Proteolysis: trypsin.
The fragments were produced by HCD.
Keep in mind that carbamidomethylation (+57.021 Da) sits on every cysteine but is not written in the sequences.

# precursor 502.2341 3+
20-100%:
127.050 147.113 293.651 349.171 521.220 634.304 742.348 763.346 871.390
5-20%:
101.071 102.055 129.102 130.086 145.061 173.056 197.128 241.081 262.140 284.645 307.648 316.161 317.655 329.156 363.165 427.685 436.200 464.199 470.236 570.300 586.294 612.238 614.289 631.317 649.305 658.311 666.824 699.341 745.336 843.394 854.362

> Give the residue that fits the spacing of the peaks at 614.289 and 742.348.
The spacing comes out at 128.059. That corresponds to glutamine (Q), residue mass 128.059.

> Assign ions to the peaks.
  147.113 y1 +K
  262.140 y2 +D
  349.171 y3 +S
  464.199 y4 +D
  521.220 y5 +G
  634.304 y6 +L
  317.655 y6 2+
  763.346 y7 +E
  666.824 y12 2+
  173.056 b2 +GD
  614.289 b6
  307.648 b6 2+
  742.348 b7 +Q
  871.390 b8 +E
  436.200 b8 2+
  129.102 y1-H2O
  130.086 y1-NH3
  745.336 y7-H2O
  658.311 y12-NH3 2+
  363.165 b7-NH3 2+
  854.362 b8-NH3
  427.685 b8-NH3 2+
  145.061 a2
  586.294 a6
  843.394 a8
  329.156 internal-DGR
  101.071 Q immonium
  102.055 E immonium

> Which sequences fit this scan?
GDGRDLQELGDSDK
Conf.: firm

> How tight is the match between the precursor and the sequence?
Theory gives m/z 502.2340; the error is then +0.2 ppm.

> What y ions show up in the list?
y1, y2, y3, y4, y5, y6, y7 and y12.

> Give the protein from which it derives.
Neural cell adhesion molecule L1 (L1CAM, P32004), residues 555 to 568.

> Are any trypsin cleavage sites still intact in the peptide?
1 found, after R4.